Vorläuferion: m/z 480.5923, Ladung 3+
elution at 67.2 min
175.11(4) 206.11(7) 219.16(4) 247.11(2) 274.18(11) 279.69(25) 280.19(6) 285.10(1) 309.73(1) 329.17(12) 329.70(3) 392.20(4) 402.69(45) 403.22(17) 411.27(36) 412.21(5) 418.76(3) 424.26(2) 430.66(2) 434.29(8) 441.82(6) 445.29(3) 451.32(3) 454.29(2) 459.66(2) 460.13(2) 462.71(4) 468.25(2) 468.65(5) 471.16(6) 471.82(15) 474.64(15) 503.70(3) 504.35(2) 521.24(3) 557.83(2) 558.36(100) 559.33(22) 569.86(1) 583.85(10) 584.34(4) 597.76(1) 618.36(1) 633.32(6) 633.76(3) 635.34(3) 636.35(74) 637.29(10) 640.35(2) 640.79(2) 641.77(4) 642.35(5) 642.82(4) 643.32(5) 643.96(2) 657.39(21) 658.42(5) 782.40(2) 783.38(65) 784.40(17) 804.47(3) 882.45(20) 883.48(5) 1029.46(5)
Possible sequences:
1. [TMTpro]-ESDFVFHVR | 99%
Formula: C60[13C]7H99N15[15N]2O18; Calculated monoisotopic mass: 1438.7530 Da; Mass error: +1.5 ppm; Source protein: Phenazine biosynthesis protein PhzF like (KY5_2291, A0A291Q6G4); Protein positions: 213-221; Taxon: Streptomyces formicae; Order not fixed by the main ion series: none
Assigned peaks:
mz,ion
175.11,y1
274.18,y2
411.27,y3
206.11,y3²⁺
558.36,y4
279.69,y4²⁺
657.39,y5
329.17,y5²⁺
804.47,y6
402.69,y6²⁺
503.70,y8²⁺
434.29,b1
521.24,b2
636.35,b3
783.38,b4
392.20,b4²⁺
882.45,b5
441.82,b5²⁺
1029.46,b6
583.85,b7²⁺
633.32,b8²⁺
474.64,parent-H2O³⁺
412.21,y3 M+1
559.33,y4 M+1
637.29,b3 M+1
658.42,y5 M+1
784.40,b4 M+1
883.48,b5 M+1

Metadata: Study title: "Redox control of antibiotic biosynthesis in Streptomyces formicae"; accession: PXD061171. Sample: Streptomyces formicae. The digesting enzyme was trypsin. The spectra come from Orbitrap Eclipse, and fragmentation was by CID. Fragments were measured at unit resolution, so match them within 0.5 m/z.